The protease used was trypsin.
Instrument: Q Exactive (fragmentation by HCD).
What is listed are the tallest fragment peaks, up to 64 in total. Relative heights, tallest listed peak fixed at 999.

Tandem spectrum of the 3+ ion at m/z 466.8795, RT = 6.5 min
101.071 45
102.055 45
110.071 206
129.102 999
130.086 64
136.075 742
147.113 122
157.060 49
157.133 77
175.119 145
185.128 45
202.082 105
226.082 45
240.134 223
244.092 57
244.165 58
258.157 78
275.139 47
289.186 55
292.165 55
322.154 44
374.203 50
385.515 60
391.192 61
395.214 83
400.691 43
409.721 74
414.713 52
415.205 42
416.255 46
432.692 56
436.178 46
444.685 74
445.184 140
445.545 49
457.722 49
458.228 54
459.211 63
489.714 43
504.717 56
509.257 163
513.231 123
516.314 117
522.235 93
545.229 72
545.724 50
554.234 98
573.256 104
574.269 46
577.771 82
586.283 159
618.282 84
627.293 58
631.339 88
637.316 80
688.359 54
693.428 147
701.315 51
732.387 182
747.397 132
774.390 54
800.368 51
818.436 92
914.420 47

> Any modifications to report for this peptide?
Yes, the peptide bears oxidation on M9.

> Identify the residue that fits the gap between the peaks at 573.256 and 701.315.
Gap: 128.059 | Match: glutamine (Q) | Residue mass: 128.059

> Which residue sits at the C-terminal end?
The residue is arginine (R).

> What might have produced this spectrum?
YKENYQNHM[Oxidation]R (near certain, 99%)

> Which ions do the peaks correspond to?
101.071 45 Imm-Q
102.055 45 Imm-E
110.071 206 Imm-H
129.102 999 ?
130.086 64 ?
136.075 742 Imm-Y
147.113 122 ?
157.060 49 ?
157.133 77 ?
175.119 145 y1
185.128 45 ?
202.082 105 ?
226.082 45 ?
240.134 223 ?
244.092 57 ?
244.165 58 ?
258.157 78 y2-CH4SO
275.139 47 b2-NH3
289.186 55 ?
292.165 55 b2
322.154 44 y2
374.203 50 ?
385.515 60 ?
391.192 61 ?
395.214 83 y3-CH4SO
400.691 43 y6-CH4SO(2+)
409.721 74 ?
414.713 52 ?
415.205 42 ?
416.255 46 ?
432.692 56 y6(2+)
436.178 46 ?
444.685 74 ?
445.184 140 ?
445.545 49 prec-CH4SO(3+)
457.722 49 ?
458.228 54 ?
459.211 63 y3
489.714 43 y7(2+)
504.717 56 ?
509.257 163 y4-CH4SO
513.231 123 ?
516.314 117 ?
522.235 93 y8-CH4SO(2+)
545.229 72 y8-H2O(2+)
545.724 50 y8-NH3(2+)
554.234 98 y8(2+)
573.256 104 y4
574.269 46 ?
577.771 82 ?
586.283 159 y9-CH4SO(2+)
618.282 84 y9(2+)
627.293 58 ?
631.339 88 ?
637.316 80 y5-CH4SO
688.359 54 ?
693.428 147 ?
701.315 51 y5
732.387 182 ?
747.397 132 ?
774.390 54 ?
800.368 51 ?
818.436 92 ?
914.420 47 y7-CH4SO

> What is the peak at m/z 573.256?
What appears at m/z 573.256 is y4, namely the last 4 residues (NHMR), charge 1+.

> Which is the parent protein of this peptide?
Nebulin-related-anchoring protein (NRAP, Q86VF7), residues 408 to 417.

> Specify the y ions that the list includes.
y1, y2, y3, y4, y5, y6, y7, y8 and y9.

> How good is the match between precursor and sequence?
The theoretical m/z is 466.8788, which gives an error of +1.5 ppm.